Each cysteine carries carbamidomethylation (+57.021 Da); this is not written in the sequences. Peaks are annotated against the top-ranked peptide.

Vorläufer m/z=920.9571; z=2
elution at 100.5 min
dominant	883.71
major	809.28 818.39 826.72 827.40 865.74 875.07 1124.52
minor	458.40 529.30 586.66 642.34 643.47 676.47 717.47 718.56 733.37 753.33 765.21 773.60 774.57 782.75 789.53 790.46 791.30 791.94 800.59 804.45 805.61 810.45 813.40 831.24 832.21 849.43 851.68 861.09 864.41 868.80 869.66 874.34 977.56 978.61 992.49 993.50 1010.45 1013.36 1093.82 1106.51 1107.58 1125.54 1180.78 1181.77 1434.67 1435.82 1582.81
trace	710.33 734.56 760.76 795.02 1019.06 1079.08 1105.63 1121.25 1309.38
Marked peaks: {"y(7)": 717.47, "y(7) iso1": 718.56, "b(15)^2+": 826.72, "b(8)-18": 831.24, "b(8)-17": 832.21, "b(8)": 849.43, "y(8)": 864.41, "b(16)^2+": 883.71, "b(9)": 977.56, "y(9)": 992.49, "y(9) iso1": 993.50, "b(10)-18": 1106.51, "b(10)": 1124.52, "b(10) iso1": 1125.54, "y(11)": 1180.78, "y(11) iso1": 1181.77, "b(13)": 1434.67}
Interpretation: DQSTTQSTKFPNVFAIG (near certain, 99%)
PTMs: none
Formula: C81H125N21O28
Monoisotopic mass: 1839.9003 Da
Error: -0.4 ppm
Explained intensity: 38%
Bonds covered: 7 of 16
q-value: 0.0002
Protein: Sulfide:quinone oxidoreductase, mitochondrial (hmt2, O94284)
Organism: Schizosaccharomyces pombe
Precursor neutral mass: 1839.900 Da
Stretches of unproven order: D1-Q6, S7-T8, P11-V13, F14-A15

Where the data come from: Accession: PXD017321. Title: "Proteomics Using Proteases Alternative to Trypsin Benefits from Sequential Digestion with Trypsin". The biological material was derived from Schizosaccharomyces pombe OY26. Experimental condition: strain: oy26; material: whole cell lysate; extract: in-gel digest with AspN. The digestion used Asp-N. Peptides were fragmented with CID and the spectra were recorded on LTQ Orbitrap Elite. MS2 resolution: low (0.5 m/z tolerance).